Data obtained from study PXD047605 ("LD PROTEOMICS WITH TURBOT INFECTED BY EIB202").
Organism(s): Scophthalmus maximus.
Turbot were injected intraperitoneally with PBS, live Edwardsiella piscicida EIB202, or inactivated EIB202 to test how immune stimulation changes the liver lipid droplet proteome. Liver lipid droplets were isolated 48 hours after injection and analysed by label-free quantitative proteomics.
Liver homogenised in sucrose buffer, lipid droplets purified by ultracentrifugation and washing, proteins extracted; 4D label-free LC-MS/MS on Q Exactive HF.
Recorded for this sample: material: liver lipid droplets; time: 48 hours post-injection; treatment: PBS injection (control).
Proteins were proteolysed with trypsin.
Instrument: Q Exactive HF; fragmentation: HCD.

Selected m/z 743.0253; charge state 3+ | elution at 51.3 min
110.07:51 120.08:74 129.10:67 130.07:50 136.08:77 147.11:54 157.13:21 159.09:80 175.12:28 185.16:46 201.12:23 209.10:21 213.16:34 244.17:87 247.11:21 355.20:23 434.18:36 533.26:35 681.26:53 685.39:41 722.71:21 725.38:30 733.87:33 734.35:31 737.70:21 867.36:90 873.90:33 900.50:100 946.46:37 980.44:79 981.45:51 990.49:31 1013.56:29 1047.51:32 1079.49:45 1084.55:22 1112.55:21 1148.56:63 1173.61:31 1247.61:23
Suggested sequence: AHGGDWGWLVTTNM(ox)AQLEPK - confident, 99%
Elemental formula: C99H147N27O30S | Mass error: +0.6 ppm | Bond coverage: 10 of 19 | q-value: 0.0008 | Neutral mass: 2226.054 Da | Cleavage: one end was not made by the enzyme | Order taken from the database: A1-H2, G3-G7, N13-M14, A15-E18
Assignments:
110.07  imm H
129.10  y1-H2O
147.11  y1
159.09  imm W
185.16  int(LV-CO)
201.12  int(VT)
209.10  b2
213.16  int(LV)
244.17  y2
355.20  y3-H2O
434.18  b8++
681.26  b7
685.39  y6
867.36  b8
946.46  y8
980.44  b9
1047.51  y9
1079.49  b10
1148.56  y10
1247.61  y11